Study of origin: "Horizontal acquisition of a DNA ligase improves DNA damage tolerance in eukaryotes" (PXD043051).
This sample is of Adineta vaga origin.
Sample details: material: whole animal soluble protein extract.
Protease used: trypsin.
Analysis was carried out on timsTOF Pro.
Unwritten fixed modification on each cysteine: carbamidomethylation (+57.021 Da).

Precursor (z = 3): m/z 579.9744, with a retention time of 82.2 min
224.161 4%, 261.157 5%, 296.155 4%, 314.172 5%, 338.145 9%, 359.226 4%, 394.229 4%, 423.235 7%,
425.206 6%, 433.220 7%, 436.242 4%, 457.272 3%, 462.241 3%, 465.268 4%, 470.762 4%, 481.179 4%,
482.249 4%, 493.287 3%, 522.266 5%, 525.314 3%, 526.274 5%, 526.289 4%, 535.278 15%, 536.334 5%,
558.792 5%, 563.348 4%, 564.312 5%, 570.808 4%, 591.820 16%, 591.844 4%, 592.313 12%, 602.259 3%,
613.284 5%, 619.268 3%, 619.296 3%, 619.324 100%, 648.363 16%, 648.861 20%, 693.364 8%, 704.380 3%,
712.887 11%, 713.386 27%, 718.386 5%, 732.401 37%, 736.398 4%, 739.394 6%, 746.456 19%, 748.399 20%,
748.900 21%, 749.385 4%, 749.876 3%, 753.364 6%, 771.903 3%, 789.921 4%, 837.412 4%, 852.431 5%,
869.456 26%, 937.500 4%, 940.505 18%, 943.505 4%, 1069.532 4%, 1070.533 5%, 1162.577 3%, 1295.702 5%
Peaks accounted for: no ion series assigned
Proposed peptide: no peptide assigned
Neutral mass: 1736.901 Da